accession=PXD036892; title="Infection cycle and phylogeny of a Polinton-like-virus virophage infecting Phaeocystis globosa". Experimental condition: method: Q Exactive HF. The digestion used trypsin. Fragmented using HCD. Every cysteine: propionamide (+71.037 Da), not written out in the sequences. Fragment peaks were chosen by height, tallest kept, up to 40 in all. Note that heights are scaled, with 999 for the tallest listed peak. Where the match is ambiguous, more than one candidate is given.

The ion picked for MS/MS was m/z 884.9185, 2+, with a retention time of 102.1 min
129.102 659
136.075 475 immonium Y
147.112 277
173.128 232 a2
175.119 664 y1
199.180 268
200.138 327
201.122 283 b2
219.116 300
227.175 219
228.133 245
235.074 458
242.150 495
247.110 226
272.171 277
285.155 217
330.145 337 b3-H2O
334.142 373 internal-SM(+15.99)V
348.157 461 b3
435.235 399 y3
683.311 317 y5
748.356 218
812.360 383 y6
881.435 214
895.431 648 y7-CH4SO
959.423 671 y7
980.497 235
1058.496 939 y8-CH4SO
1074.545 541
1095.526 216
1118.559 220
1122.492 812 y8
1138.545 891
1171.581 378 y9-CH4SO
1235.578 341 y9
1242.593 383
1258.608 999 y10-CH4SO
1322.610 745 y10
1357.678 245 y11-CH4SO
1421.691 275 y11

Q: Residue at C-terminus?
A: Arginine, written R.

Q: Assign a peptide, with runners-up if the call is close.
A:
* ISM(+15.99)VSLYFETM(+15.99)PYR - 0.99
Apparently also in the isolation window: IQQGVFDVSNESFGIK [z=2] - y1 147.11, b2 242.15, y8 881.44, y9 980.50, y10 1095.53, y11 1242.59